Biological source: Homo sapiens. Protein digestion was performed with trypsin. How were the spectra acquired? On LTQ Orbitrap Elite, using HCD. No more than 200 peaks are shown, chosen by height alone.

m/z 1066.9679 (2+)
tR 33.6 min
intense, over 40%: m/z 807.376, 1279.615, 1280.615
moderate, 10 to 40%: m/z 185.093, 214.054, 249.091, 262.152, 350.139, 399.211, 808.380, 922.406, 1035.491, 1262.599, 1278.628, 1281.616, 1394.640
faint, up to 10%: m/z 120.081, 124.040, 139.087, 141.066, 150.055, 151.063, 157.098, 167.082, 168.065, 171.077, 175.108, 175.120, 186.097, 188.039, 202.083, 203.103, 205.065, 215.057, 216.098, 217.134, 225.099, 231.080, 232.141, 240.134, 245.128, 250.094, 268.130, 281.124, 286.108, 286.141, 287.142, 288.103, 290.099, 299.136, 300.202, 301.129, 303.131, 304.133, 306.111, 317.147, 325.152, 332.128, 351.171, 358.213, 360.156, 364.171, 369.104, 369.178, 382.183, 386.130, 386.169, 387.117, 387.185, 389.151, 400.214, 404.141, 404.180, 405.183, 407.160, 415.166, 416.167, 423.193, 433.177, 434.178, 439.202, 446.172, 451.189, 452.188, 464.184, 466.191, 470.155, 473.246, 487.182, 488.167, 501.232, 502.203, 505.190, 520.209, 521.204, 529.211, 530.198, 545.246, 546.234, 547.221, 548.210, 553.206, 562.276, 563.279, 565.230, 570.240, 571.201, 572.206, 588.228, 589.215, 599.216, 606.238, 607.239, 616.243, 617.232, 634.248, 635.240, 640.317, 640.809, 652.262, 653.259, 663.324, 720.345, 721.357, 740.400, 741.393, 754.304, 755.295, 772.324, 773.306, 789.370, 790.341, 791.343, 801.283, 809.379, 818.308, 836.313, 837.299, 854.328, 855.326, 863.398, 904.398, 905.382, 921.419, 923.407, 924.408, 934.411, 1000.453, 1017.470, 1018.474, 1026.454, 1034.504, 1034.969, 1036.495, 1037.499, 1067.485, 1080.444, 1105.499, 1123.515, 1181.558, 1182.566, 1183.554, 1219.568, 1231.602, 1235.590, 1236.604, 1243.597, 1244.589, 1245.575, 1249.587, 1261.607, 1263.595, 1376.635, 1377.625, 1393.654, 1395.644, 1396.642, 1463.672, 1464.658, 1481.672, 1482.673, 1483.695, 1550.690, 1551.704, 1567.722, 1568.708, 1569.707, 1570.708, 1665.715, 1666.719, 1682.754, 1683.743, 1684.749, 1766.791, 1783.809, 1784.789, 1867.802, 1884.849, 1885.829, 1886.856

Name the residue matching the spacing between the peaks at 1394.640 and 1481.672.
A difference of 87.032 is observed; it matches serine (S), residue mass 87.032.

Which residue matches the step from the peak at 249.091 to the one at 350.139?
It works out to 101.048, which fits threonine (T) (residue mass 101.048).

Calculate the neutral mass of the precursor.
The calculation (m/z − 1.00728) × 2 returns 2131.921 Da.

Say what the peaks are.
y1+ (175.120); y2+ (262.152); y3+ (399.211); y4+ (562.276); y5+ (663.324); y6+ (720.345); y7+ (807.376); y8+ (922.406); y9+ (1035.491); y10+ (1182.566); y11+ (1279.615); y11++ (640.317); y12+ (1394.640); y13+ (1481.672); y14+ (1568.708); y15+ (1682.754); y16+ (1783.809); y17+ (1884.849); b2+ (249.091); b3+ (350.139); b4+ (451.189); b5+ (565.230); b6+ (652.262); b8+ (854.328); y2-NH3+ (245.128); y3-NH3+ (382.183); y4-NH3+ (545.246); y7-H2O+ (789.370); y7-NH3+ (790.341); y8-H2O+ (904.398); y8-NH3+ (905.382); y9-H2O+ (1017.470); y9-NH3+ (1018.474); y11-H2O+ (1261.607); y11-NH3+ (1262.599); y12-H2O+ (1376.635); y12-NH3+ (1377.625); y13-H2O+ (1463.672); y13-NH3+ (1464.658); y14-H2O+ (1550.690); y15-NH3+ (1665.715); y16-NH3+ (1766.791); y17-NH3+ (1867.802); y17-NH3++ (934.411); b2-CH4SO+ (185.093); b2-H2O+ (231.080); b3-CH4SO+ (286.141); b3-H2O+ (332.128); b4-H2O+ (433.177); b5-CH4SO+ (501.232); b5-H2O+ (547.221); b5-NH3+ (548.210); b6-H2O+ (634.248); b6-NH3+ (635.240); b8-H2O+ (836.313); b8-NH3+ (837.299); b10-H2O+ (1080.444); a4+ (423.193); precursor-CH4SO++ (1034.969); int TT-CO (175.108); int NS (202.083); int TT (203.103); int TN (216.098); int HS (225.099); int SSD (290.099); int TTN-H2O (299.136); int YH (301.129); int TNS (303.131); int TTN (317.147); int PFL (358.213); int DPF (360.156); int NSSD (404.141); int TTNS (404.180); int M(ox)TTN (464.184); F immonium (120.081); b2-CH4SO+ 13C (186.097); b2+ 13C (250.094); b3-CH4SO+ 13C (287.142); y3+ 13C (400.214); b4-H2O+ 13C (434.178); b4+ 13C (452.188); y4+ 13C (563.279); b6+ 13C (653.259); y7-NH3+ 13C (791.343); y7+ 13C (808.380); y7+ 13C2 (809.379); b8+ 13C (855.326); y8+ 13C (923.407); y8+ 13C2 (924.408); y9+ 13C (1036.495); y9+ 13C2 (1037.499); y11-NH3+ 13C (1263.595); y11+ 13C (1280.615); y11+ 13C2 (1281.616); y12+ 13C (1395.644); y12+ 13C2 (1396.642); y13+ 13C (1482.673); y14-H2O+ 13C (1551.704); y14+ 13C (1569.707); y14+ 13C2 (1570.708); y15-NH3+ 13C (1666.719); y15+ 13C (1683.743); y15+ 13C2 (1684.749)

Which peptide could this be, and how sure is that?
TM(ox)TTNSSDPFLN(deam)SGTYHSR
How sure: 99%

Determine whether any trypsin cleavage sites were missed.
No.

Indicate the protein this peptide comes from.
Transcriptional coactivator YAP1 (YAP1, P46937), residues 376 to 394.

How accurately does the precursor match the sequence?
Theory gives m/z 1066.9631; the error is then +4.5 ppm.